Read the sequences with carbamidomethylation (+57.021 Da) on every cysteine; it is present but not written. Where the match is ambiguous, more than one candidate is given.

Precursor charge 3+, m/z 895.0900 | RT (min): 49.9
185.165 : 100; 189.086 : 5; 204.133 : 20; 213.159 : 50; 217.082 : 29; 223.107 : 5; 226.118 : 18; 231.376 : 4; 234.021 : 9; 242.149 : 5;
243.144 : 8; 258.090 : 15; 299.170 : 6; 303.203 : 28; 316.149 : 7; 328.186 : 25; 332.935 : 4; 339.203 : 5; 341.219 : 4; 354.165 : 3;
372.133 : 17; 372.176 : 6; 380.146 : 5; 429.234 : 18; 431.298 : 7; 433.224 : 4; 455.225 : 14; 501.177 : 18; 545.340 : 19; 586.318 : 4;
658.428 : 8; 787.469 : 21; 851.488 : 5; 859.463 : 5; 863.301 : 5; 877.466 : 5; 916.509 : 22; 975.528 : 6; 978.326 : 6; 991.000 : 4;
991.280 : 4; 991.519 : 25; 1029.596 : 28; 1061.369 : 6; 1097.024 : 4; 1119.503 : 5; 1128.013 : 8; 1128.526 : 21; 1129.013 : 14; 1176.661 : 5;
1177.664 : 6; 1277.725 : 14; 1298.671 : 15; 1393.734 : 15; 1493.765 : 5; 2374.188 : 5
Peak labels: 204.133 is y2, 303.203 is y3, 431.298 is y4, 545.340 is y5, 658.428 is y6, 787.469 is y7, 916.509 is y8, 1029.596 is y9, 1176.661 is y10, 1277.725 is y11, 1493.765 is y13, 1128.013 is y19++, 213.159 is b2, 328.186 is b3, 429.234 is b4, 1119.503 is y19-NH3++, 185.165 is a2, 189.086 is internal DT-CO, 217.082 is internal DT, 243.144 is internal NK, 258.090 is internal PC, 316.149 is internal VDT, 354.165 is internal LEE-H2O, 372.133 is internal PCN, 372.176 is internal LEE, 501.177 is internal PCNE, 1177.664 is y10 isotope
Call: IVDTPCNEM[+15.9949]NTDTFLEEINKVGK
Posterior probability: 99%
Mods: oxidation on M9
Elemental formula: C113H183N29O42S2
Explained intensity: 68%
Bond coverage: 14 of 22
Measured neutral mass: 2682.248 Da
Stretches of unproven order: I1-V2, P5-N10, T11-D12, G22-K23

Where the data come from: Species sampled: Homo sapiens. The sample: material: lung tissue; clinical group: lung squamous cell carcinoma tumor; method: label-free LC-MS/MS, Q Exactive, basic reversed-phase fractionation; fraction: bRPLC fraction 02. Proteins were subjected to digestion with trypsin. Method used for fragmentation: HCD.